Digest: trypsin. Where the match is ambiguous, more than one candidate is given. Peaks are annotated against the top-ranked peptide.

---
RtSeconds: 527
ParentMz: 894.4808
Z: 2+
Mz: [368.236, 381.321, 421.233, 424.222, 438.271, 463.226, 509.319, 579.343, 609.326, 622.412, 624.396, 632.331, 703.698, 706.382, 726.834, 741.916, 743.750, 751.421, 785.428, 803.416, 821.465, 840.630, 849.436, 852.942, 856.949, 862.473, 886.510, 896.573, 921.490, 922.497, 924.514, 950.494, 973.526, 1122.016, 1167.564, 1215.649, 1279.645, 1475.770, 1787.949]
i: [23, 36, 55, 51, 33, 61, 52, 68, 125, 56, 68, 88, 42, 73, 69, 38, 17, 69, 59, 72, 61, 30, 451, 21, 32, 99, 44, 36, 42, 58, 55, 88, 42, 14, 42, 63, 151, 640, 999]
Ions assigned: 849.436 y7; 950.494 y8; 1279.645 y11; 1475.770 y13; 751.421 b8; 973.526 y9-CH4SO; 1215.649 y11-CH4SO; 921.490 b10-H2O; 862.473 precursor-CH4SO(2+); 1787.949 precursor
Interpretation: LAGAPVLESTPPPHVM[+15.9949]R (confidence 0.90)
Modifications: oxidation on M16
Formula: C79H130N22O23S
Theoretical neutral mass: 1786.9400 Da
Intensity explained: 64%
Residues the ladder does not order: L1-A4, P5-V6, L7-E8, P11-R17